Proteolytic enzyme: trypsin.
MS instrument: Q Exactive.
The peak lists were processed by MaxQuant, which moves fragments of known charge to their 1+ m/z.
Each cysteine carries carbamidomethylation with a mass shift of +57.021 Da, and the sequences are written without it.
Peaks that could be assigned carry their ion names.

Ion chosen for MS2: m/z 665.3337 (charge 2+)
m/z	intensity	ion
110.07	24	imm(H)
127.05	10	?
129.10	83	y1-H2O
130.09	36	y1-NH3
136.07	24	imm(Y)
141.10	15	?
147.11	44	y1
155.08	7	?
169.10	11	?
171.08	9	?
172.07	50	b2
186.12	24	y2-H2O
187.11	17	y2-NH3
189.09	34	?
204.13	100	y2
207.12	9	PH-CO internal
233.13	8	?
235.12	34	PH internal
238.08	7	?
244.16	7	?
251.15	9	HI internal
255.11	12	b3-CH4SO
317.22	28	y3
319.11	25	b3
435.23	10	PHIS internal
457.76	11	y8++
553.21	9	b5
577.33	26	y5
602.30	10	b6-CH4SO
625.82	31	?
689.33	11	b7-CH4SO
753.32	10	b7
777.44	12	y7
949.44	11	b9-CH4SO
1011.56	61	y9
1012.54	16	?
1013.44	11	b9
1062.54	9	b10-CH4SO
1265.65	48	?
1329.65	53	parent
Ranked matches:
1. GNM(+15.99)PHISPYLGK, probability 99%
Formula: C59H92N16O17S | Calculated mass: 1328.6547 Da | Mass error: -1.4 ppm | Order not shown by the fragments: G1-N2, I6-S7, P8-Y9